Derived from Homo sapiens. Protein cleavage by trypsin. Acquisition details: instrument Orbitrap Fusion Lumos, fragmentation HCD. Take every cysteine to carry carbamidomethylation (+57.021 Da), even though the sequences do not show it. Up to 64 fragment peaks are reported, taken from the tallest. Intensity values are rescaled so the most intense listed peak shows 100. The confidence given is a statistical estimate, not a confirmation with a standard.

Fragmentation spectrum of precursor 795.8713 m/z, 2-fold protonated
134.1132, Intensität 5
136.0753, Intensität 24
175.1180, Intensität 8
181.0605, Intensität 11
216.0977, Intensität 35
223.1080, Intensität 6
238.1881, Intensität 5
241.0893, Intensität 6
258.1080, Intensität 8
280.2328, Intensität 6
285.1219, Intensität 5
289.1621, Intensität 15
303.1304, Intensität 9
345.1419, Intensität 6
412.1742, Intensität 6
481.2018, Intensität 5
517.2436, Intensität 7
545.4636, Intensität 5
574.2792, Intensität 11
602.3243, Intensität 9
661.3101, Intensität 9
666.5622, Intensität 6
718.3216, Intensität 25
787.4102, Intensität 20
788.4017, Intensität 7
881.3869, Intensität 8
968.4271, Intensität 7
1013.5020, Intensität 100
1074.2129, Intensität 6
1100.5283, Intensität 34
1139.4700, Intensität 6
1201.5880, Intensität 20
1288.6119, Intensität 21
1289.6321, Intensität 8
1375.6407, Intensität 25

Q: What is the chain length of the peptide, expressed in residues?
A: Length: 15 residues.

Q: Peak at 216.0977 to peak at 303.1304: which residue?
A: The gap is 87.0327, which matches serine (S), residue mass 87.0320.

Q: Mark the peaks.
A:
ion	m/z
y1 +R	175.1180
y2 +N	289.1621
y5 +ALE	602.3243
y7 +GQ	787.4102
y9 +PE	1013.5020
y10 +S	1100.5283
y11 +T	1201.5880
y12 +S	1288.6119
y13 +S	1375.6407
b2 +SQ	216.0977
b3 +S	303.1304
b3-18	285.1219

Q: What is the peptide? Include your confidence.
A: SQSSTSPEGQALENR
Match confidence: near certain, 99%

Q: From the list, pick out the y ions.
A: y1, y2, y5, y7, y9, y10, y11, y12 and y13.